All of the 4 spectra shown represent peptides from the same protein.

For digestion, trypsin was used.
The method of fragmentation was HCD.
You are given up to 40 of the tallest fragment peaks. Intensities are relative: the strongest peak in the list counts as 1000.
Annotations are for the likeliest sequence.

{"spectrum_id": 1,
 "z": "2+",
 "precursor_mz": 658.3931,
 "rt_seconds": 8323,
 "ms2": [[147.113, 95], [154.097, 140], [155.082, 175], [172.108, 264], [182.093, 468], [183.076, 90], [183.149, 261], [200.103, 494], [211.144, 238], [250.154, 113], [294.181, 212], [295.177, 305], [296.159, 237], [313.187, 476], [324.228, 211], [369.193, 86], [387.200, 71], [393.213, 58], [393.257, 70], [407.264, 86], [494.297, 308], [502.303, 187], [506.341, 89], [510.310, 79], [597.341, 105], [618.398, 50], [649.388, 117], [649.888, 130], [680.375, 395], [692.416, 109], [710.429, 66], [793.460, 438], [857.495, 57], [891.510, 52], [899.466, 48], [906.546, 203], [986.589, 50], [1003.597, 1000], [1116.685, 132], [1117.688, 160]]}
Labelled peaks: y1 at 147.113; y2 at 294.181; y3 at 407.264; y4 at 494.297; y5 at 680.375; y6 at 793.460; y7 at 906.546; y8 at 1003.597; y8²⁺ at 502.303; y9 at 1116.685; b2 at 200.103; b3 at 313.187; b2-H2O at 182.093; b2-NH3 at 183.076; b3-H2O at 295.177; b3-NH3 at 296.159; b4-NH3 at 393.213; b6-H2O at 618.398; b8-H2O at 891.510; a2 at 172.108; prec-H2O²⁺ at 649.388; internal LP-CO at 183.149; internal LP at 211.144; internal LPL at 324.228; internal LWS-H2O at 369.193; internal LWS at 387.200; internal PLLW at 510.310; internal PLLWS at 597.341; prec-H2O²⁺+i at 649.888; y9+i at 1117.688
Match: QALPLLWSLFK (high)

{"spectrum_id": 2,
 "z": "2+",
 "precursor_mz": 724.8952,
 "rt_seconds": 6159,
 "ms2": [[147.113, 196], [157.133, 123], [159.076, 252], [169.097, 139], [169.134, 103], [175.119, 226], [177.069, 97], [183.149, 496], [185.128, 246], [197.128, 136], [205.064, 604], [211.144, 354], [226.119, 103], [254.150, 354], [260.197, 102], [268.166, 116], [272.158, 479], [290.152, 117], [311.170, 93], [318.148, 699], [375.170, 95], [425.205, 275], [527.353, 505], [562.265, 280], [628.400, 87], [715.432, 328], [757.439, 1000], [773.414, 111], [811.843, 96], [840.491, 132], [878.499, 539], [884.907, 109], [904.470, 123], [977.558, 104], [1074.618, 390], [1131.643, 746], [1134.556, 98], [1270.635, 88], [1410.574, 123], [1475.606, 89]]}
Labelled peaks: y1 at 147.113; y2 at 260.197; y5 at 527.353; y6 at 628.400; y7 at 715.432; y8 at 878.499; y9 at 977.558; y10 at 1074.618; y11 at 1131.643; b2 at 205.064; b3 at 318.148; b4 at 375.170; b3-CH4SO at 254.150; b4-CH4SO at 311.170; a2 at 177.069; a3 at 290.152; internal AL-CO at 157.133; internal PV-CO at 169.134; internal AL at 185.128; internal PV at 197.128; internal LGP at 268.166
Match: M[Oxidation]GLGPVYSTPVALK (high)

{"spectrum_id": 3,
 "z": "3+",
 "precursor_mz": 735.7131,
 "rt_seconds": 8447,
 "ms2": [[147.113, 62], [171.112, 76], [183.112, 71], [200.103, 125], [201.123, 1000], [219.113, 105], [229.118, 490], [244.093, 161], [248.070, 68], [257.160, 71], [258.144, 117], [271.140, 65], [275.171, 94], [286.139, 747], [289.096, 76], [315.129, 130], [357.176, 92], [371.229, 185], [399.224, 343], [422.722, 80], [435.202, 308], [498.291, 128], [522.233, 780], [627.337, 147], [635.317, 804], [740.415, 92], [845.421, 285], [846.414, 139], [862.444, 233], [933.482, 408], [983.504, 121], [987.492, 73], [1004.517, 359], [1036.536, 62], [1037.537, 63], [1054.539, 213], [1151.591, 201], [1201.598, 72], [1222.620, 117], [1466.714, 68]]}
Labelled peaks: y1 at 147.113; y2 at 275.171; y3 at 435.202; y4 at 522.233; y5 at 635.317; y7 at 862.444; y8 at 933.482; y9 at 1004.517; y10 at 1151.591; y11 at 1222.620; b2 at 229.118; b3 at 286.139; b4 at 399.224; b5 at 498.291; b6 at 627.337; b7 at 740.415; b9 at 983.504; b10 at 1054.539; b11 at 1201.598; y2-H2O at 257.160; y7-NH3 at 845.421; y7-H2O²⁺ at 422.722; y9-NH3 at 987.492; b10-H2O at 1036.536; a2 at 201.123; a3 at 258.144; a4 at 371.229; internal IG at 171.112; internal AQ at 200.103; internal AF at 219.113; internal NE at 244.093; internal SC[Carbamidomethyl] at 248.070; internal AAQ at 271.140; internal C[Carbamidomethyl]Q at 289.096; internal NEA at 315.129; internal ELN at 357.176; b10-H2O+i at 1037.537
Match: DIGLVELNEAFAAQVLSC[Carbamidomethyl]QK (high)

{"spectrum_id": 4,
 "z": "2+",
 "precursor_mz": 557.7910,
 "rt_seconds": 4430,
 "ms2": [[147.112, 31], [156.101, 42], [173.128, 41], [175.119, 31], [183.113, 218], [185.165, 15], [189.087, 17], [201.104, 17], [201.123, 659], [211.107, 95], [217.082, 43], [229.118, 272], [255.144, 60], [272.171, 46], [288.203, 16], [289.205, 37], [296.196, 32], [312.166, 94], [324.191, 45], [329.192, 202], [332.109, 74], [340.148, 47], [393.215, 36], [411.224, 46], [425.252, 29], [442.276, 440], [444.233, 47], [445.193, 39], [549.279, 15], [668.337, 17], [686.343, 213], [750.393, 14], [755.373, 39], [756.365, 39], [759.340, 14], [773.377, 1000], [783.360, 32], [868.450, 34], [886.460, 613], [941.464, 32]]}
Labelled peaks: y1 at 175.119; y2 at 272.171; y3 at 329.192; y4 at 442.276; y6 at 686.343; y7 at 773.377; y8 at 886.460; b2 at 229.118; y2-NH3 at 255.144; y3-NH3 at 312.166; y4-NH3 at 425.252; y6-H2O at 668.337; y7-H2O at 755.373; y8-H2O at 868.450; b2-H2O at 211.107; b3-H2O at 324.191; b4-H2O at 411.224; a2 at 201.123; prec-NH3²⁺ at 549.279; internal SE-CO at 189.087; internal SE at 217.082; internal SED at 332.109; internal ISED at 445.193
Match: EVISEDIGPR (high)

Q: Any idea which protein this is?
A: Acetyl-CoA acyltransferase (B9G79_09880, A0A1Z3N8S5, Bdellovibrio bacteriovorus).

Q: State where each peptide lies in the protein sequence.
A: QALPLLWSLFK (147-157), EVISEDIGPR (247-256), MGLGPVYSTPVALK (325-338), DIGLVELNEAFAAQVLSCQK (346-365).

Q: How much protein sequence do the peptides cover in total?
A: The coverage comes to 55 of 447 residues, or 12%.